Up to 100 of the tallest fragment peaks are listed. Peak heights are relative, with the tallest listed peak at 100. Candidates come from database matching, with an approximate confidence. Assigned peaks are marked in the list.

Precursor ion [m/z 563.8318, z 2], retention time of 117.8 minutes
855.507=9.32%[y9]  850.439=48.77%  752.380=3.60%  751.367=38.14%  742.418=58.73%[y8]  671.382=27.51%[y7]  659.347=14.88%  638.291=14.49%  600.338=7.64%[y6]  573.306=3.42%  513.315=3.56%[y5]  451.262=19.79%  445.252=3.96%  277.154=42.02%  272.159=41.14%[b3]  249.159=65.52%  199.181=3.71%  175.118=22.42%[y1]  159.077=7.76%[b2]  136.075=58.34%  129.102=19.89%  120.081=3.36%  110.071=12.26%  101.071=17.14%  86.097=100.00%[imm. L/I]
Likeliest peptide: SALIAASPLAGR, 99%
Mods: none
Chemical formula: C49H87N15O15
Calculated mass: 1125.6506 Da
Precursor error: -1.4 ppm
Intensity explained: 43%
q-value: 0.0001
Protein match: AAA+ ATPase domain-containing protein (PP_1372, Q88N44)
Location: 400-411
Species: Pseudomonas putida

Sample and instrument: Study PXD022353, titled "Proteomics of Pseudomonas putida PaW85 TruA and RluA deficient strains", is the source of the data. The sample was prepared from Pseudomonas putida KT2440. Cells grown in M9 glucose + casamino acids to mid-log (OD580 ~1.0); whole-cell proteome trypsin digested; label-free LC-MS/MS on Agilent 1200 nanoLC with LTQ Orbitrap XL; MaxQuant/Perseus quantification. Sample conditions: strain: PaW85 (KT2440 isogenic); material: whole cells; genotype: rluA deletion; medium: M9 glucose + casamino acids; time: mid-log phase. Digestion of the proteins employed trypsin. Instrument: LTQ Orbitrap XL.